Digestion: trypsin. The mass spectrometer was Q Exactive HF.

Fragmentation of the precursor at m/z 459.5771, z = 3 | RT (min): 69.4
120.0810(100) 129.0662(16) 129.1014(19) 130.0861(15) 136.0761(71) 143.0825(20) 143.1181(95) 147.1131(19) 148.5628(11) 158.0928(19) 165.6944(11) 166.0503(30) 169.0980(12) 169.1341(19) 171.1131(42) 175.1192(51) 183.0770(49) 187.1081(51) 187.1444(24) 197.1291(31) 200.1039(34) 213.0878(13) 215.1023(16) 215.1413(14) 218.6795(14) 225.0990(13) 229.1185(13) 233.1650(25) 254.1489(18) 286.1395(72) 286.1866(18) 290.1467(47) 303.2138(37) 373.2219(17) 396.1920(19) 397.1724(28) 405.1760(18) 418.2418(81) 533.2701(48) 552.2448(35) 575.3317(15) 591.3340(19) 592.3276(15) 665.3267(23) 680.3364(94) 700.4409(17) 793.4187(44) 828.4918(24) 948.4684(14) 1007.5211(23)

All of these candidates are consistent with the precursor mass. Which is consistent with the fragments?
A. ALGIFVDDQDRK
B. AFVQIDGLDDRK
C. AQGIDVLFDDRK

C = AQGIDVLFDDRK. Series b and y, matched ions: 3 for A, 4 for B and 8 for C.

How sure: 99%
Interpreted peaks: imm F 120.0810, y1-H2O 129.1014, y1-NH3 130.0861, y1 147.1131, b2-NH3 183.0770, b2 200.1039, GID internal 286.1395, y2-NH3 286.1866, y2 303.2138, y3 418.2418, y4 533.2701, y5 680.3364, y6 793.4187, y8 1007.5211